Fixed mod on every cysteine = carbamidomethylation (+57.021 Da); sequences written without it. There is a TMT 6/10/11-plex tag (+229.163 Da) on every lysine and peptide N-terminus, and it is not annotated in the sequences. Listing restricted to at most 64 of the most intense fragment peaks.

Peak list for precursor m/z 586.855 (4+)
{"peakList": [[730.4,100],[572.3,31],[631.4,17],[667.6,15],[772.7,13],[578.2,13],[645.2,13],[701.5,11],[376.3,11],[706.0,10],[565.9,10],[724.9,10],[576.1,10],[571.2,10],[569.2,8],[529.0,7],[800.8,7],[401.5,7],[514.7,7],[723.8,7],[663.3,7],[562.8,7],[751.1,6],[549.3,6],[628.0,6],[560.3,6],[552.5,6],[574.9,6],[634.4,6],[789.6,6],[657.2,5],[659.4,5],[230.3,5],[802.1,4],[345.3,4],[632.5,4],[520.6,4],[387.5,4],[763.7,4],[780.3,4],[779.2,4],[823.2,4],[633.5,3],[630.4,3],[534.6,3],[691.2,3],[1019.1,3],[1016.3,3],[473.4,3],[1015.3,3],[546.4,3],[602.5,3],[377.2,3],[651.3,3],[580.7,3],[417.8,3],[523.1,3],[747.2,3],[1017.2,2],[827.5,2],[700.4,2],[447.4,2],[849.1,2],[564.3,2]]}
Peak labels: 572.3: b11+++; 631.4: y4; 667.6: y14+++; 772.7: y12++; 645.2: b7++; 701.5: b8++; 376.3: y1; 571.2: b6++; 529.0: y8++; 751.1: b9++; 659.4: y10++; 345.3: b1; 632.5: y4 iso1; 602.5: y9++; 377.2: y1 iso1
Assignment: DVKPENFLVGRPGTK
How sure: confident
Formula: C98[13C]12H181N24[15N]3O28; Intensity explained: 31%; From protein: Casein kinase I isoform gamma-2 (CSNK1G2, P78368); Residues: 165-179; Species: Homo sapiens; Precursor neutral mass: 2343.391 Da

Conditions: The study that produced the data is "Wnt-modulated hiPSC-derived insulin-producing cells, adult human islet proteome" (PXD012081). The material is from Homo sapiens. The sample: run type: fraction series; material: hiPSC-derived pancreatic endocrine cells and adult pancreatic islets (mixed in TMT pool); extract: basic pH reversed-phase peptide fraction. The protein sample was treated with trypsin for digestion. Instrument used: Orbitrap Fusion. Fragmentation used: CID. Fragments were measured at unit resolution, so match them within 0.5 m/z.